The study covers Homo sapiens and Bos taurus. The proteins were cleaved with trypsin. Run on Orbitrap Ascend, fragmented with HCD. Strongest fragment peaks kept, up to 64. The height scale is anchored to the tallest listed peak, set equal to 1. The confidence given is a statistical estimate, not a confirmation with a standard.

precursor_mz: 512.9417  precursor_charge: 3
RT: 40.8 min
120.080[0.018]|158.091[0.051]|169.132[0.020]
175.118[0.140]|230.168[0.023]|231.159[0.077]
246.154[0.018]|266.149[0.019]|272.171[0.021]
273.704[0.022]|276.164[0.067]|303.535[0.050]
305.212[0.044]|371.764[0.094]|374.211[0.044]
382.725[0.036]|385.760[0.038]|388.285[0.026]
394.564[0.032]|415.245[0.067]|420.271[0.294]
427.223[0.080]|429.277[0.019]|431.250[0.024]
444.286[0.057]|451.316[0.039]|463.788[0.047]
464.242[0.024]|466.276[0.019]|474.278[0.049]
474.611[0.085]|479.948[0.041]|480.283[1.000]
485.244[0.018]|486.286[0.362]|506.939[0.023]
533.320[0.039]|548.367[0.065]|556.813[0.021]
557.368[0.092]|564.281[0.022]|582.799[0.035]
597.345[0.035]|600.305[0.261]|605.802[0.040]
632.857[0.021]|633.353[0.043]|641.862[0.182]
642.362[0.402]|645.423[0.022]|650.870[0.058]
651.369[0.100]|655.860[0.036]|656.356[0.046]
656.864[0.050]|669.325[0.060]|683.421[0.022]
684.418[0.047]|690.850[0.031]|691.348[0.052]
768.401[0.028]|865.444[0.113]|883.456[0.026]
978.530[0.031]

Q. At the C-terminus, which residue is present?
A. R, that is, arginine.

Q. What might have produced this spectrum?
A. (tmtpro)-RIPVS(ph)PEQAR
Reliability: confident, 99%

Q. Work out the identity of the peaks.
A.
158.091: y1-17
175.118: y1
231.159: b1(2+)
246.154: y2
305.212: cleaved tag
374.211: y3
385.760: b4(2+)
420.271: b5-98(2+)
480.283: prec-98(3+)
485.244: y4-18
506.939: prec-18(3+)
533.320: b7-98(2+)
557.368: b2-17
597.345: b8-98(2+)
600.305: y5
669.325: y6-98
768.401: y7-98
865.444: y8-98
978.530: y9-98

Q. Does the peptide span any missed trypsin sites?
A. No cut occurred after R1, so the count is 1.